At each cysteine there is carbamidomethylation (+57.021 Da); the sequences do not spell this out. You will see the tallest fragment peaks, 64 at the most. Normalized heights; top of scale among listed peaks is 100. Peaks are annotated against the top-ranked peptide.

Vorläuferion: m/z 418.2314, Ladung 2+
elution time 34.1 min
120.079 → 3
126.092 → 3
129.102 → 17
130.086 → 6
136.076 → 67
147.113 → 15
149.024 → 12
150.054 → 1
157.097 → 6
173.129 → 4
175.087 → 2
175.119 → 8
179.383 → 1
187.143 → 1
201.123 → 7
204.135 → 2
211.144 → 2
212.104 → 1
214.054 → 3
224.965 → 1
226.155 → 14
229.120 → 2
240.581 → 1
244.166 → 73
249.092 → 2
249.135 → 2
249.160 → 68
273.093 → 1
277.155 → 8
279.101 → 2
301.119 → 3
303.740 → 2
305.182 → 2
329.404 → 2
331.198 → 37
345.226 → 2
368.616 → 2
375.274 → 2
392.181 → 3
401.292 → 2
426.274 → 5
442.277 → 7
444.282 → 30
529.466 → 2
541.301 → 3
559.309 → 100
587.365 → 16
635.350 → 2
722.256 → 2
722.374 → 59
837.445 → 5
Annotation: 129.102 -> y1-H2O, 130.086 -> y1-NH3, 136.076 -> Y immonium, 147.113 -> y1, 173.129 -> int IS-CO, 201.123 -> int IS, 226.155 -> y2-H2O, 229.120 -> int DI, 244.166 -> y2, 249.160 -> a2, 277.155 -> b2, 331.198 -> y3, 392.181 -> b3, 426.274 -> y4-H2O, 444.282 -> y4, 541.301 -> y5-H2O, 559.309 -> y5, 722.374 -> y6
Candidates:
  LYDISPK, confident
PTMs: none | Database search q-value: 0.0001 | Order not shown by the fragments: none

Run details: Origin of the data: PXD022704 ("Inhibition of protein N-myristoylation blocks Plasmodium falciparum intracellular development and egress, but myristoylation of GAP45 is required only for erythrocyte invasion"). Taxonomy: Plasmodium falciparum 3D7. Conditions of this sample: strain: 3D7; material: schizont-stage parasites (saponin-lysed infected erythrocytes); treatment: vehicle (DMSO); time: 11 hours labelling, 34 to 45 hours post-invasion; medium: RPMI 1640 with Albumax II; extract: YnMyr-labelled proteins, neutravidin enriched. Proteins were proteolysed with trypsin. The instrument used was Q Exactive.